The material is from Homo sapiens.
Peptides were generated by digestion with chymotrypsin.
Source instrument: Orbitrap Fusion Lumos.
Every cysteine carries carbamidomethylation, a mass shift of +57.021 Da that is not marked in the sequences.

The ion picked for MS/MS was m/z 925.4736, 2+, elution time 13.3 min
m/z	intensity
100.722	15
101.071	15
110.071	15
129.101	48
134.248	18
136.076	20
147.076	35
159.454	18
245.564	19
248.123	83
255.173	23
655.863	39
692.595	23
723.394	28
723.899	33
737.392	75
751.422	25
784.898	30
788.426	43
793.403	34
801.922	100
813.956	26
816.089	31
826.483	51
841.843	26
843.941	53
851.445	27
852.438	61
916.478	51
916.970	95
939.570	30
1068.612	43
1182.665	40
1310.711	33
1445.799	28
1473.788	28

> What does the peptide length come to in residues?
15 residues in total.

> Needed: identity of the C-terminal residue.
Glutamine, i.e. Q.

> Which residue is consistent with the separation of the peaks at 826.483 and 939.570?
The gap comes to 113.087. The residue that fits is leucine or isoleucine (L/I), residue mass 113.084.

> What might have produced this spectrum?
IAKNRKDIENQYETQ
Confidence: 99%
Close rivals: n/a

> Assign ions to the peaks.
101.071 immonium Q; 136.076 immonium Y; 147.076 y1; 248.123 y2; 655.863 b11++; 737.392 b12++; 793.403 b13-NH3++; 801.922 b13++; 826.483 b7; 852.438 b14++; 916.478 prec-H2O++; 916.970 prec-NH3++; 939.570 b8; 1068.612 b9; 1182.665 b10; 1310.711 b11; 1473.788 b12

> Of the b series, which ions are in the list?
b7, b8, b9, b10, b11, b12, b13 and b14.

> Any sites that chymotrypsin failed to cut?
The peptide has 1, after Y12.